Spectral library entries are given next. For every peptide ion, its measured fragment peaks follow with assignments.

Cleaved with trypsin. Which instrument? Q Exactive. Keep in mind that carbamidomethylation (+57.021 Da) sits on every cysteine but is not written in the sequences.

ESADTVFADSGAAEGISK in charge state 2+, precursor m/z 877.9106
```
102.055; 8 a1
120.081; 28 imm(F)
129.103; 31 y1-H2O
147.113; 12 y1
159.076; 16 internal SA
171.077; 13
173.129; 13 internal TV-CO
181.061; 7
183.113; 6 internal TV-H2O
187.071; 11 internal AD
189.087; 13 a2
199.072; 32 b2-H2O
201.087; 9 internal AE
201.125; 13 internal TV
216.135; 10 y2-H2O
217.082; 35 b2
224.103; 18
234.146; 56 y2
244.093; 8
252.098; 12
258.108; 9 internal AEG
259.165; 11
270.109; 42 b3-H2O
274.103; 13 internal SAD
287.136; 5 internal SGAA
288.119; 17 b3
298.141; 10
331.126; 7 internal ADSG
339.131; 21
347.229; 7 y3
357.141; 24
369.176; 9
384.151; 7
385.134; 14 b4-H2O
388.149; 7
402.162; 10
403.149; 10 b4
404.251; 61 y4
442.914; 6
445.170; 18
455.187; 6
456.212; 8
468.174; 40
473.198; 9
486.184; 52 b5-H2O
504.198; 12 b5
517.248; 12
531.215; 11
533.295; 27 y5
539.247; 6
540.236; 5
549.230; 5
567.242; 13
570.210; 5
585.254; 12 b6-H2O
604.335; 26 y6
732.389; 11 y8
819.422; 50 y9
934.448; 30 y10
1005.490; 36 y11
1006.477; 17
1009.636; 7
1152.556; 100 y12
1251.611; 20 y13
```
Chance of being right: 0.99

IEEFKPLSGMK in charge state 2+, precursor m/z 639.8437
```
102.055; 13 imm(E)
104.053; 4 imm(M)
110.072; 7
120.081; 30 imm(F)
129.103; 100 y1-H2O
130.087; 24 y1-NH3
136.076; 13
147.113; 32 y1
171.113; 5
175.119; 7
183.150; 5 internal PL-CO
197.129; 4
201.123; 4 internal LS
211.144; 7 internal PL
215.140; 39 a2
243.135; 33 b2
259.091; 7 internal EE
276.171; 7 internal FK
335.175; 4 y3
372.177; 15 b3
410.240; 6
422.207; 21 y4
442.353; 8
504.251; 5
509.771; 6 y9-H2O++
632.346; 94 y6
760.441; 11 y7
797.950; 5
907.497; 8
```
Chance of being right: 0.99

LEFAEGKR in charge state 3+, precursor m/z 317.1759
```
102.053; 14
102.128; 2
103.054; 2
110.072; 1
112.088; 3 imm(R-NH3)
115.088; 1
116.071; 2
120.081; 100 imm(F)
129.103; 21
130.087; 2
143.598; 2 y2-NH3++
147.113; 2
155.082; 1
158.093; 3 y1-NH3
171.077; 4
173.093; 5 internal AE-CO
175.120; 31 y1
180.621; 2 y3++
186.092; 7
186.124; 10 internal GK
191.118; 15 internal FA-CO
198.135; 1
201.088; 4 internal AE
204.104; 3
204.135; 4
215.140; 13 a2
219.081; 2
219.113; 6 internal FA
231.113; 28
243.135; 3 b2
244.166; 1
249.124; 24 internal EF-CO
259.108; 4 internal EF-H2O
275.172; 3
277.119; 3 internal EF
286.188; 3 y2-NH3
302.152; 1
303.216; 2 y2
330.145; 1
343.209; 6 y3-NH3
360.236; 42 y3
388.258; 1
393.252; 2
454.244; 2
471.269; 17 y4-H2O
472.258; 4
489.279; 35 y4
524.294; 6
525.285; 2
542.307; 2 y5-H2O
543.291; 5 y5-NH3
560.316; 70 y5
707.388; 8 y6
818.419; 4 y7-H2O
```
Chance of being right: 0.99

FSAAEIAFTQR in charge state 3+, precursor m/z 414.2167
```
101.069; 4
102.055; 6 imm(E)
112.088; 2 imm(R-NH3)
115.087; 7 internal AA-CO
116.071; 4
119.082; 2
120.081; 100 imm(F)
129.102; 6
130.066; 2
130.086; 5
136.075; 3
143.081; 7 internal AA
145.097; 5
147.113; 3
157.134; 2
158.092; 3 y1-NH3
159.076; 7 internal SA
159.091; 11
162.092; 2
173.092; 3 internal AE-CO
175.119; 20 y1
176.107; 2
185.092; 2
185.165; 1
191.118; 6 internal AF-CO
195.078; 2
201.088; 11 internal AE
205.102; 8
207.113; 6 a2
212.104; 2 internal TQ-H2O
217.097; 12 b2-H2O
219.113; 2 internal AF
221.129; 2
230.114; 14 internal TQ
235.107; 4 b2
268.143; 2
269.123; 3
272.125; 6 internal AAE
276.111; 5
286.150; 7 y2-NH3
288.135; 17 b3-H2O
303.177; 9 y2
306.146; 7 b3
326.635; 2
341.145; 3
348.156; 2
359.159; 6 internal SAAE
377.182; 4 b4
390.166; 2
404.226; 35 y3
404.275; 2
478.219; 3
479.228; 15
506.223; 7 b5
533.284; 5 y4-H2O
534.274; 3
535.263; 2
551.221; 2
551.295; 38 y4
622.332; 23 y5
641.700; 2
819.298; 2
913.380; 2
1186.289; 2
```
Chance of being right: 0.99